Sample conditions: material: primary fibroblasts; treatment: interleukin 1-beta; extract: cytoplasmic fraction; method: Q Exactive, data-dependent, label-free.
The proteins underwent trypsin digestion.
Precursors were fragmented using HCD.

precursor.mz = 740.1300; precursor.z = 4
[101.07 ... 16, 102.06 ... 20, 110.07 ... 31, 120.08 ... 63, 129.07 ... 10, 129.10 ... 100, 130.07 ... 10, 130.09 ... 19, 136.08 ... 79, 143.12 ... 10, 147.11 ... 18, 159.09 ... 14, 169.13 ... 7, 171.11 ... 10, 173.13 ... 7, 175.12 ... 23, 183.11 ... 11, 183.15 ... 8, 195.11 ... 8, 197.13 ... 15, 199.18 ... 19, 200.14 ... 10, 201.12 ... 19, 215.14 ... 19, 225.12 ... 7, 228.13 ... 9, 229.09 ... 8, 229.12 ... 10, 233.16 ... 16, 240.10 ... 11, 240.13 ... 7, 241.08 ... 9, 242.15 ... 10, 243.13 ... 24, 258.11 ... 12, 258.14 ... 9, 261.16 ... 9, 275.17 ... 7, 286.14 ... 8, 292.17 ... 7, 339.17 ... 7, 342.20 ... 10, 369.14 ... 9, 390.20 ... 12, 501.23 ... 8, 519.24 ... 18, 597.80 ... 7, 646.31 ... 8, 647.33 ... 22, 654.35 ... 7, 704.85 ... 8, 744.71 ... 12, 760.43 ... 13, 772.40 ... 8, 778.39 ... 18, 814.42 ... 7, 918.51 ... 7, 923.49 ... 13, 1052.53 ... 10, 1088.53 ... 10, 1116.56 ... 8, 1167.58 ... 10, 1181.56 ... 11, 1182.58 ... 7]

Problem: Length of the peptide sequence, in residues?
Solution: The peptide is 23 residues long.

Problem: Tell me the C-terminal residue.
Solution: That is lysine (K).

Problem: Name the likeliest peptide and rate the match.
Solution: YKKLQQELEFLEVQEEYIKDEQK [probable]

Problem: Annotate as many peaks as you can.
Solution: 147.11 y1, 275.17 y2, 519.24 y4, 647.33 y5, 760.43 y6, 923.49 y7, 1052.53 y8, 1181.56 y9, 704.85 y11++, 292.17 b2, 918.51 b7, 654.35 b10++, 129.10 y1-H2O, 130.09 y1-NH3, 258.14 y2-NH3, 501.23 y4-H2O, 646.31 y10-H2O++, 342.20 int(LEV), 390.20 int(LEF), 101.07 Q immonium, 102.06 E immonium, 120.08 F immonium, 136.08 Y immonium